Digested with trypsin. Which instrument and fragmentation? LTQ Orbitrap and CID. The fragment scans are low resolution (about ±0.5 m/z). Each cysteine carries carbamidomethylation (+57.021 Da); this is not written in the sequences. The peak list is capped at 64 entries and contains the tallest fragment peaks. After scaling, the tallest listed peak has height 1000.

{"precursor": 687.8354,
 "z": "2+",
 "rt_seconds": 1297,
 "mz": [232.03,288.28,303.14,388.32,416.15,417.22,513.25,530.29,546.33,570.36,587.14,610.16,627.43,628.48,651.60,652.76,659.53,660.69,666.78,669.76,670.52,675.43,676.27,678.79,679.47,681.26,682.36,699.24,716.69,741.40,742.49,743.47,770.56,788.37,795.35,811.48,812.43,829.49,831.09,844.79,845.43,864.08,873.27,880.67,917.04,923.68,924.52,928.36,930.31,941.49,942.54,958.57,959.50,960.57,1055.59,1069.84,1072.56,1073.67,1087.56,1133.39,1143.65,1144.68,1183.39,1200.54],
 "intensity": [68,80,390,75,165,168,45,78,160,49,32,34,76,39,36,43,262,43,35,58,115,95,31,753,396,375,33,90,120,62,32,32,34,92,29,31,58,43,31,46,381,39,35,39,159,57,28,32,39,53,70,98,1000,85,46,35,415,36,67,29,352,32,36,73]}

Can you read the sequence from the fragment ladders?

From precursor m/z 687.8354 and charge 2+, the neutral mass comes to 1373.656 Da.

y series, read from the C-terminus, starting from water plus a proton (19.018):
y2 288.28: +269.26 = a gap that could be L/I + R
y3 417.22: +128.94 = E
y4 546.33: +129.11 = E
y5 659.53: +113.20 = L/I
y6 788.37: +128.84 = E
y7 845.43: +57.06 = G
y8 959.50: +114.07 = N
y9 1072.56: +113.06 = L/I
y10 1143.65: +71.09 = A
From the last y ion up to MH+: 231.01 = a gap that could be A + C(+57.02)

b series, read from the N-terminus, starting from a proton (1.007):
b2 232.03: +231.02 = a gap that could be A + C(+57.02)
b3 303.14: +71.11 = A
b4 416.15: +113.01 = L/I
b5 530.29: +114.14 = N
b6 587.14: +56.85 = G
b8 829.49: +242.35 = a gap that could be E + L/I, or K/Q + N
b9 958.57: +129.08 = E
b10 1087.56: +128.99 = E
b11 1200.54: +112.98 = L/I
MH+ - H2O - last b ion: 156.11 = R

These singly charged ions give only part of the sequence: {231.02}ALNGELEELR. L stands for leucine or isoleucine, which have the same mass.

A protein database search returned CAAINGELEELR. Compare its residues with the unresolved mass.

231.02 = C[Carbamidomethyl]A (calculated 231.068)
Calculated mass 1373.661 Da; observed 1373.656 Da.

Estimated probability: 99%
Peak identities: 232.03 [b2+], 288.28 [y2+], 303.14 [b3+], 388.32 [a4+], 416.15 [b4+], 417.22 [y3+], 513.25 [b5-NH3+], 530.29 [b5+], 546.33 [y4+], 570.36 [b6-NH3+], 587.14 [b6+], 659.53 [y5+], 660.69 [y5+ iso1], 678.79 [precursor-H2O++], 699.24 [b7-NH3+], 788.37 [y6+], 811.48 [b8-H2O+], 812.43 [b8-NH3+], 829.49 [b8+], 845.43 [y7+], 942.54 [y8-NH3+], 958.57 [b9+], 959.50 [y8+], 960.57 [y8+ iso1], 1055.59 [y9-NH3+], 1072.56 [y9+], 1073.67 [y9+ iso1], 1087.56 [b10+], 1143.65 [y10+], 1144.68 [y10+ iso1], 1200.54 [b11+]